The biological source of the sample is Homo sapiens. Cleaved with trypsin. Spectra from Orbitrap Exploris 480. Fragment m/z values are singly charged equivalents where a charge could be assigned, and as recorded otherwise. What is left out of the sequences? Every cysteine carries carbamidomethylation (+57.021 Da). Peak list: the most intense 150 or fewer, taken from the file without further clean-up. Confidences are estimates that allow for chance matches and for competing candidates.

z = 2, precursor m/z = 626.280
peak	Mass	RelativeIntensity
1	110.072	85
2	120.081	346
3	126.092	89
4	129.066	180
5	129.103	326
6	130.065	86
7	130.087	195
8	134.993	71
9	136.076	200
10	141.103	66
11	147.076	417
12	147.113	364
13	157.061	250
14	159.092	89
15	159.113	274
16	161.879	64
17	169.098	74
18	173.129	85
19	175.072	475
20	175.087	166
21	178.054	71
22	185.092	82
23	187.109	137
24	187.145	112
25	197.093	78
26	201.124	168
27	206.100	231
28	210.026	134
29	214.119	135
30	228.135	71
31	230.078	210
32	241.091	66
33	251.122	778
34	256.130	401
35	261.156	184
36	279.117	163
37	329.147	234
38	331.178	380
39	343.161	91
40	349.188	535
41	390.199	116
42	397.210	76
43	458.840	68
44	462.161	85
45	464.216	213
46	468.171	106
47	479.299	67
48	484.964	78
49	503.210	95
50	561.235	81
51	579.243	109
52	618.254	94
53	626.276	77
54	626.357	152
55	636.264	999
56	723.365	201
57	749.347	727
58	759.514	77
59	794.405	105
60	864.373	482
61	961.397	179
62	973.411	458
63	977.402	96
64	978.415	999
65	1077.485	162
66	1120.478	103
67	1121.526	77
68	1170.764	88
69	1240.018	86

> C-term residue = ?
Lysine (K).

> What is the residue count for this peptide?
The peptide has 11 residues.

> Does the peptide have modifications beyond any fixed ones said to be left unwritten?
Yes. To be listed: oxidation on W10.

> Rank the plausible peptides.
* SSVNDIGDDW[Oxidation]K, 0.90

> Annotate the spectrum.
147.113 y1 +K; 349.188 y2 +W[Oxidation]; 464.216 y3 +D; 579.243 y4 +D; 636.264 y5 +G; 749.347 y6 +I; 864.373 y7 +D; 978.415 y8 +N; 1077.485 y9 +V; 175.072 b2 +SS; 503.210 b5 +VND; 129.103 y1-H2O; 130.087 y1-NH3; 331.178 y2-H2O; 561.235 y4-H2O; 618.254 y5-H2O; 961.397 y8-NH3; 157.061 b2-H2O; 256.130 b3-H2O; 147.076 a2; 626.276 prec(2+); 159.113 int(SV-CO); 169.098 int(SV-H2O); 187.109 int(SV); 214.119 int(VN); 230.078 int(ND); 329.147 int(VND); 343.161 int(NDI); 159.092 imm. W

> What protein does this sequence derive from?
Avidin (AVD, P02701, Gallus gallus), residues 125 to 135.

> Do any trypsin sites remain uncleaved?
None were missed.

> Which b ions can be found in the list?
b2 and b5.